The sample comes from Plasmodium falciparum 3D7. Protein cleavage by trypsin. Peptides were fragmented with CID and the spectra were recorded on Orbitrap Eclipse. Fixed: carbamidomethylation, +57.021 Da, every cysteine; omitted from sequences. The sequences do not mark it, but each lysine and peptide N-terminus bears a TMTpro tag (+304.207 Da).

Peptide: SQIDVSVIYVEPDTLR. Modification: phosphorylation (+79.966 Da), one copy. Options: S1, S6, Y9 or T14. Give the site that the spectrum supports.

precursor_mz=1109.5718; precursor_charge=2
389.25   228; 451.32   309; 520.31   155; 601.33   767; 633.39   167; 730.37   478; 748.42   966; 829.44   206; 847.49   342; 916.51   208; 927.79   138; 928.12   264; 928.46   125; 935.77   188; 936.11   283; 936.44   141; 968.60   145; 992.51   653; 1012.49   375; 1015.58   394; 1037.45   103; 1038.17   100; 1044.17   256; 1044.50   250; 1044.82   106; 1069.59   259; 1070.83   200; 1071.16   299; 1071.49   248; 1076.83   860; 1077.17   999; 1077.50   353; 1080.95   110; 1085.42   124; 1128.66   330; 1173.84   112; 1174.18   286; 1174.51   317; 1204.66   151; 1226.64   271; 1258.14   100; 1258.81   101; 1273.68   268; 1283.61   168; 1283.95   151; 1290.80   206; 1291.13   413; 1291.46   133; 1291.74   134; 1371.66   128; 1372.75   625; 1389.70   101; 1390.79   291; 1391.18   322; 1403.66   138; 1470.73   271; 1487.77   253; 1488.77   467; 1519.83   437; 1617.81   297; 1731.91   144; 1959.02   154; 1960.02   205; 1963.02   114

The signal assigned to y8 at 992.51, y10 at 1204.66 and b8 at 1226.64 is compatible with S6 and not with Y9. On the basis of b3 at 633.39, b4 at 748.42 and b5 at 847.49, the site that fits is S6, not S1. The site that agrees with y5 at 601.33, y6 at 730.37 and y8 at 992.51 is S6 and not T14. So it is S6: SQIDVS(+79.97)VIYVEPDTLR.

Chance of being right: 99%
Assignments: {"b4": 748.42, "y5": 601.33, "y8": 992.51, "y12-H3PO4": 1372.75, "y6": 730.37, "b10": 1488.77, "b11-H3PO4": 1519.83, "b7-H3PO4": 1015.58, "b5": 847.49, "b8-H3PO4": 1128.66, "b11": 1617.81, "b10-H3PO4": 1390.79, "y12": 1470.73, "b8": 1226.64, "y11-H3PO4": 1273.68, "y13-H3PO4": 1487.77, "y3": 389.25, "b6-H3PO4": 916.51, "y7": 829.44, "b3": 633.39, "b2": 520.31, "y10": 1204.66, "b13-H3PO4": 1731.91, "b9-H3PO4": 1291.74, "y11": 1371.66, "b9": 1389.70}